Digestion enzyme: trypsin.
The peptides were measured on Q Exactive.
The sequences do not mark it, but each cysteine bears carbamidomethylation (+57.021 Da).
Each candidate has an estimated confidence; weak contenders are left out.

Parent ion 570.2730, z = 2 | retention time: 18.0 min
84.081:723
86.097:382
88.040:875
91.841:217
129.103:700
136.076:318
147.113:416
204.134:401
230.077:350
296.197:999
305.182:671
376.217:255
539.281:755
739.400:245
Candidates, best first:
1. DNNGSIYATGK, confident, 99%
Modifications: none | Calculated mass: 1138.5255 Da | Cleavages seen: 7 of 10 | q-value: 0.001 | Observed mass: 1138.531 Da | Order not shown by the fragments: D1-N2, N3-G4, S5-I6
Peak assignments: a1 = 88.040; y5 = 539.281; immonium K-NH3 = 84.081; y1-H2O = 129.103; y3 = 305.182; y1 = 147.113; y2 = 204.134; immonium L/I = 86.097; b2 = 230.077; immonium Y = 136.076; y4 = 376.217; y7 = 739.400